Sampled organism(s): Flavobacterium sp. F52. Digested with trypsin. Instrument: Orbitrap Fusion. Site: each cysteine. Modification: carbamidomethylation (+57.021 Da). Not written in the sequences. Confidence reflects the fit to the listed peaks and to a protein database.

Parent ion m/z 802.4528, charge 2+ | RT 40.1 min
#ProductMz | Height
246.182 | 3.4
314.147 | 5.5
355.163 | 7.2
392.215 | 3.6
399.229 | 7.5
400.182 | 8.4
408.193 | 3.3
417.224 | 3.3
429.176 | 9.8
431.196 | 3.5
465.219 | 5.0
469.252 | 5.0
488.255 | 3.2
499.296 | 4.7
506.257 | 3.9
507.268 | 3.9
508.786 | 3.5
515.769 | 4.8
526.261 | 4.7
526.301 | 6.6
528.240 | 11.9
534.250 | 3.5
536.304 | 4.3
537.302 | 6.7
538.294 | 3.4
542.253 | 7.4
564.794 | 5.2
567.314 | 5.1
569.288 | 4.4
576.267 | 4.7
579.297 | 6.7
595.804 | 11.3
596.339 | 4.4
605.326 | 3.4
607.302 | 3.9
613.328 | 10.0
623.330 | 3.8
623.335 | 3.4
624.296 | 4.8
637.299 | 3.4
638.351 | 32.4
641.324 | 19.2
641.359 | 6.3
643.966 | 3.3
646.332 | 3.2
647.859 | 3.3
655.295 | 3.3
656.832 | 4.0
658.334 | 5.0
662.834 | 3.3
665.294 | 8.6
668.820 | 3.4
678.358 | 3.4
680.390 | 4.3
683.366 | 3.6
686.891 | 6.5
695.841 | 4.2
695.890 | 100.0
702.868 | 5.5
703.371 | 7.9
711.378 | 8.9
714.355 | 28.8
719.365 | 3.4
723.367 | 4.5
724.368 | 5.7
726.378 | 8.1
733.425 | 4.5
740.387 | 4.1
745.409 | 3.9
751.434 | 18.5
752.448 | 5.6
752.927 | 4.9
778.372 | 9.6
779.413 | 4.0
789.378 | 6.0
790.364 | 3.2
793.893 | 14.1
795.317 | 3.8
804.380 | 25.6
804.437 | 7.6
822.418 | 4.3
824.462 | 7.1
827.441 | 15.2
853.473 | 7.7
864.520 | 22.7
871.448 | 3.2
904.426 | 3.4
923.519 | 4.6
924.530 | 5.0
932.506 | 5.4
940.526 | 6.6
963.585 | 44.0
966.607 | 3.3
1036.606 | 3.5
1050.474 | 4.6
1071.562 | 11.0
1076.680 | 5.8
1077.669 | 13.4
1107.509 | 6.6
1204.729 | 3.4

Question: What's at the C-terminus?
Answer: K (lysine).

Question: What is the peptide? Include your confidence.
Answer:
1. VDGQQIVIITQYVK (almost certain, 99%)

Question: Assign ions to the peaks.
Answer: 246.182 [y2], 537.302 [y4], 638.351 [y5], 751.434 [y6], 864.520 [y7], 963.585 [y8], 1076.680 [y9], 1204.729 [y10], 752.927 [y13 2+], 400.182 [b4], 528.240 [b5], 641.324 [b6], 740.387 [b7], 853.473 [b8], 392.215 [y3-NH3], 733.425 [y6-H2O], 686.891 [y12-NH3 2+], 624.296 [b6-NH3], 723.367 [b7-NH3], 613.328 [a6], 314.147 [internal-GQQ], 506.257 [internal-ITQY]

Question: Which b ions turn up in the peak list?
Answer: b4, b5, b6, b7 and b8.